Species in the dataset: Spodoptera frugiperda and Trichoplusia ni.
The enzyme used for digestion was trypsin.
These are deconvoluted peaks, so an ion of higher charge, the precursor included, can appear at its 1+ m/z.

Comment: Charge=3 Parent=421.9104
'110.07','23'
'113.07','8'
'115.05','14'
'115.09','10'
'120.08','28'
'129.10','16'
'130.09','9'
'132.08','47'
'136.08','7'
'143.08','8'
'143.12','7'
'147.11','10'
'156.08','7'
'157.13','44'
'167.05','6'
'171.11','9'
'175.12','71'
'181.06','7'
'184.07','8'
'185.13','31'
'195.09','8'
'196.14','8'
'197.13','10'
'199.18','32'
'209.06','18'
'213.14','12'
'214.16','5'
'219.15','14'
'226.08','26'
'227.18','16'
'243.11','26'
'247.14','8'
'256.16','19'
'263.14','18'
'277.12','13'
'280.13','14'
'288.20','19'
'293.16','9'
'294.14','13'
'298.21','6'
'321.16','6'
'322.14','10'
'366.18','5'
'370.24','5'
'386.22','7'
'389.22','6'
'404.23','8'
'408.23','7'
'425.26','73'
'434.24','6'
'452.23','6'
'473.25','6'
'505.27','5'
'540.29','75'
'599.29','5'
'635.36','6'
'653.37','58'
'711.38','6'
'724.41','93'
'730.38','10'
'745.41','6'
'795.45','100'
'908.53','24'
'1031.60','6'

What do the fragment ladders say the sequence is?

A precursor at m/z 421.9104 with charge 3+ means a neutral mass of 1262.709 Da.

y series, C-terminal end first, starting from the mass of water plus a proton (19.018):
y1 175.12: +156.10 = R
y2 288.20: +113.08 = L/I
y3 425.26: +137.06 = H
y4 540.29: +115.03 = D
y5 653.37: +113.08 = L/I
y6 724.41: +71.04 = A
y7 795.45: +71.04 = A
y8 908.53: +113.08 = L/I
Final y -> MH+: 355.19 = residues not identified by this step

These singly charged ions give only part of the sequence: [gap 355.19]LAALDHLR. Mass does not tell L from I, so L stands for either.

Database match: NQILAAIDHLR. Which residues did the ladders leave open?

NQI weighs 355.186, for the gap of 355.19.
The whole peptide comes to 1262.710 Da, against 1262.709 measured.

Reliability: firm
What each peak is:
795.45: y7
724.41: y6
540.29: y4
425.26: y3
175.12: y1
653.37: y5
157.13: int. LA-CO
199.18: int. IL-CO
185.13: int. LA
226.08: b2-NH3
243.11: b2
908.53: y8
110.07: H immonium
288.20: y2
256.16: int. LAA
227.18: int. IL
213.14: y3(2+)
115.09: int. AA-CO
143.08: int. AA
408.23: y3-NH3
635.36: y5-H2O
389.22: y7-H2O(2+)
298.21: int. ILA
366.18: int. IDH